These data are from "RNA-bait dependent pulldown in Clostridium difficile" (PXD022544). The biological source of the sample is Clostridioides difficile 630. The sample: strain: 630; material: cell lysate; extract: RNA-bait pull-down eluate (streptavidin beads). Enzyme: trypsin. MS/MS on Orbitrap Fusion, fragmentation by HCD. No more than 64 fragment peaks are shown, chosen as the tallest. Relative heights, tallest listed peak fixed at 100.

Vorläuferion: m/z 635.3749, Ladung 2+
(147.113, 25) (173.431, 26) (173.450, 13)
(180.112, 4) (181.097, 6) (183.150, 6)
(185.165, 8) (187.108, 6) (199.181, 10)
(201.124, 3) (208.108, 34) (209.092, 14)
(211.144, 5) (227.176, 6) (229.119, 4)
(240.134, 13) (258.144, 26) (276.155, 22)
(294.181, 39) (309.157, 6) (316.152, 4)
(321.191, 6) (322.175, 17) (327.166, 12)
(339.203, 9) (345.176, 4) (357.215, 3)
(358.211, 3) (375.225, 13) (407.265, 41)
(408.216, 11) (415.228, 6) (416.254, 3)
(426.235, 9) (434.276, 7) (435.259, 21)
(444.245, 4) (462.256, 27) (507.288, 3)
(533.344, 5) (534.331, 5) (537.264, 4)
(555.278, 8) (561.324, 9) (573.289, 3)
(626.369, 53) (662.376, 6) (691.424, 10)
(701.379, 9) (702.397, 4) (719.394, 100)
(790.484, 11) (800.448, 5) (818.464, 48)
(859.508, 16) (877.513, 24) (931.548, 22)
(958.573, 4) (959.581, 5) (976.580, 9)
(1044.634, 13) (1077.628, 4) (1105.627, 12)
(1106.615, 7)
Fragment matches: 719.39: y7; 626.37: precursor-H2O²⁺; 818.46: y8; 208.11: b2-H2O; 462.26: y4; 258.14: y2-H2O; 147.11: y1; 877.51: b9-H2O; 931.55: y9; 276.16: y2; 435.26: b4-NH3; 322.18: b3-NH3; 209.09: b2-NH3; 1044.63: y10; 375.23: y3; 1105.63: b11-H2O; 790.48: b8-H2O; 199.18: internal-IL-CO; 561.32: y5; 339.20: b3; 976.58: b10-H2O; 701.38: y7-H2O; 434.28: b4-H2O; 1106.62: b11-NH3; 187.11: internal-VS; 227.18: internal-IL; 662.38: y6; 183.15: internal-PI-CO; 321.19: b3-H2O; 533.34: b5-H2O; 534.33: b5-NH3; 800.45: y8-H2O; 211.14: internal-PI; 345.18: internal-GTVS; 444.25: y4-H2O; 229.12: internal-VE; 316.15: internal-SVE; 201.12: internal-TV; 357.22: y3-H2O
Likeliest peptide: QPILVGTVSVEK
Estimated confidence: 0.99
Modifications: none
Elemental formula: C57H100N14O18
Calculated monoisotopic mass: 1268.7340 Da
Error: +1.0 ppm
Share of listed intensity explained: 70%
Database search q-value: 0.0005
Protein: Protein translocase subunit SecA 2 (secA2, Q183M9)
Species: Clostridioides difficile
Stretches of unproven order: Q1-P2